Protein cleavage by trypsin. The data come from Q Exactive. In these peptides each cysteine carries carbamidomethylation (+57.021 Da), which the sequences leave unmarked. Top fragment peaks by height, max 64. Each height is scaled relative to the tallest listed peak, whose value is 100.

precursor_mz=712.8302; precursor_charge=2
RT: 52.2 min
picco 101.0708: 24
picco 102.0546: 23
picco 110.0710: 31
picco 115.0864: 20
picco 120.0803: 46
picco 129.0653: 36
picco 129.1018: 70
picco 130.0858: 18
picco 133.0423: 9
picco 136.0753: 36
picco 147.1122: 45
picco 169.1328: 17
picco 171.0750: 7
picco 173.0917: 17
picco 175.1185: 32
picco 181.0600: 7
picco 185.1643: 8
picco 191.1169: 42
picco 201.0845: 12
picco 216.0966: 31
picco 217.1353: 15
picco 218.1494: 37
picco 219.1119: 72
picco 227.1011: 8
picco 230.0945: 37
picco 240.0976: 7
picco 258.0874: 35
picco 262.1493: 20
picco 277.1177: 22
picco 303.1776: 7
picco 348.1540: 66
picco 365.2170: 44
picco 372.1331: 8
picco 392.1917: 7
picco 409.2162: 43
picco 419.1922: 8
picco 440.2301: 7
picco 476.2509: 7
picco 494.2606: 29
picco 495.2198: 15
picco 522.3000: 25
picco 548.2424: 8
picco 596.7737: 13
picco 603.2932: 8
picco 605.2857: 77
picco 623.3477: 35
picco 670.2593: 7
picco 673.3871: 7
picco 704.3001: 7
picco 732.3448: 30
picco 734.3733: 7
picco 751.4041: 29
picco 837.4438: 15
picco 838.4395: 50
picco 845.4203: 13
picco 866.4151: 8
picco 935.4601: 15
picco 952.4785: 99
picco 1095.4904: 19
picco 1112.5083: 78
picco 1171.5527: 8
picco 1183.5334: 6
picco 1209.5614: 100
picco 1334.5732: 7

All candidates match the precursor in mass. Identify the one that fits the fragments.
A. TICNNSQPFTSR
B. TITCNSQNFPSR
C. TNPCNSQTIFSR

Option: C; peptide: TNPCNSQTIFSR. The counts of b and y ions that match are 2 for A, 2 for B and 12 for C.

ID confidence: 99%
Fragment ions:
101.0708 immonium Q
120.0803 immonium F
133.0423 immonium C(cam)
175.1185 y1+
216.0966 b2+
230.0945 PC-CO internal
258.0874 PC internal
262.1493 y2+
372.1331 NPC internal
392.1917 y3-NH3+
409.2162 y3+
522.3000 y4+
548.2424 y9-NH3++
596.7737 y10-NH3++
605.2857 y10++
623.3477 y5+
734.3733 y6-NH3+
751.4041 y6+
838.4395 y7+
935.4601 y8-NH3+
952.4785 y8+
1095.4904 y9-NH3+
1112.5083 y9+
1209.5614 y10+